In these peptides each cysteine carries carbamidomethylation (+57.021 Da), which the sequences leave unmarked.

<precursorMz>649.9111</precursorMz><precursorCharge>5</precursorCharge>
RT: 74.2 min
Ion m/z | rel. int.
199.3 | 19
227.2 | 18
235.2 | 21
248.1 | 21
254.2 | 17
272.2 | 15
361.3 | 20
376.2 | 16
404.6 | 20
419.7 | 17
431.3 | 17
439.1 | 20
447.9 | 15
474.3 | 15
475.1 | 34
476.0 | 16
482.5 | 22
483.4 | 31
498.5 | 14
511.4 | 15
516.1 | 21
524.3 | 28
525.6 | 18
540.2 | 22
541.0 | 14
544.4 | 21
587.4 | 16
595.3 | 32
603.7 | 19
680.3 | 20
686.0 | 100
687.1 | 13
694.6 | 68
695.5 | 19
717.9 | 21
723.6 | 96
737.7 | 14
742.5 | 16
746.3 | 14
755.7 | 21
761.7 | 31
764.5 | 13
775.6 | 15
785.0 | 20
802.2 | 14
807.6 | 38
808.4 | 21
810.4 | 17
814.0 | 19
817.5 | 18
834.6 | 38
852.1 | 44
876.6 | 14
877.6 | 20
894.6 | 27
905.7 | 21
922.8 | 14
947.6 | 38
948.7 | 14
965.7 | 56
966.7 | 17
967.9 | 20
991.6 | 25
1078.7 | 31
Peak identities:
361.3	y2
524.3	y3
775.6	y5
991.6	y7
737.7	y11(2+)
686.0	y17(3+)
723.6	y18(3+)
785.0	y20(3+)
248.1	b2
595.3	b5
694.6	b6
807.6	b7
404.6	b7(2+)
894.6	b8
447.9	b8(2+)
965.7	b9
483.4	b9(2+)
1078.7	b10
540.2	b10(2+)
876.6	b8-H2O
947.6	b9-H2O
814.0	y21(3+) or b15-H2O(2+)
695.5	b6 M+1
808.4	b7 M+1
948.7	b9-H2O M+1
966.7	b9 M+1
Possible identities:
1) CSPHLVLSALLSDNHGATYAFSENHYWR | high
Error: +1.3 ppm
Bonds covered: 13 of 27
Residues the ladder does not order: C1-S2, P3-L5, S12-A17, T18-F21, S22-E23, N24-H25, W27-R28

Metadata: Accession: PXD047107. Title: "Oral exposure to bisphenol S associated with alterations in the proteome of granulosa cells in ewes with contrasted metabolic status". This one is from Ovis aries. The enzyme used for digestion was trypsin. MS used: LTQ Orbitrap Velos. Fragment m/z values are accurate only to about 0.5.